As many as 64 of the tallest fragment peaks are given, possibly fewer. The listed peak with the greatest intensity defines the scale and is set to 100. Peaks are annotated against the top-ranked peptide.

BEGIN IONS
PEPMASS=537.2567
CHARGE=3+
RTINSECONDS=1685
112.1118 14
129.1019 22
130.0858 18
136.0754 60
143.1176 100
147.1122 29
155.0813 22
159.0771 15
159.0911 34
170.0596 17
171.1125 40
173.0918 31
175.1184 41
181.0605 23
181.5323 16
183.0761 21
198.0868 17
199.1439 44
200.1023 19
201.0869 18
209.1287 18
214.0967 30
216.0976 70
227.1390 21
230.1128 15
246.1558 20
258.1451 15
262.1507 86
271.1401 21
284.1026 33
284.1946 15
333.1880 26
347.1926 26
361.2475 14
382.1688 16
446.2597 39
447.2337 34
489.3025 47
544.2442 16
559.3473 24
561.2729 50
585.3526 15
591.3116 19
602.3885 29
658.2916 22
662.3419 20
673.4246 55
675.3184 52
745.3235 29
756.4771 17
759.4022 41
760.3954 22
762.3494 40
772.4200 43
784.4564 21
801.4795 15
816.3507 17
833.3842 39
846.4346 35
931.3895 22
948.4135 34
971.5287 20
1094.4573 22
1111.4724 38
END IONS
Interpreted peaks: 175.12 [y1 +R], 246.16 [y2 +A], 333.19 [y3 +S], 447.23 [y4 +N], 561.27 [y5 +N], 675.32 [y6 +N], 762.35 [y7 +S], 833.38 [y8 +A], 948.41 [y9 +D], 1111.47 [y10 +Y], 171.11 [b2 +GL], 284.19 [b3 +I], 662.34 [b6 +SQY], 544.24 [y5-NH3], 658.29 [y6-NH3], 745.32 [y7-NH3], 816.35 [y8-NH3], 931.39 [y9-NH3], 1094.46 [y10-NH3], 143.12 [a2], 136.08 [Y immonium]
Suggested sequence: GLISQYDASNNNSAR
Est. probability: 99%
Share of listed intensity explained: 39% | Backbone bonds with an ion: 12 of 14 | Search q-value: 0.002 | Protein match: Protease 1 (P15636) | Order not fixed by the main ion series: G1-L2, S4-Q5

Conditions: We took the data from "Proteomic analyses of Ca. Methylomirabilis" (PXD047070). Organism: Methylomirabilis (SeqCode). Proteins were cut into peptides with trypsin. Fragmentation was done with HCD.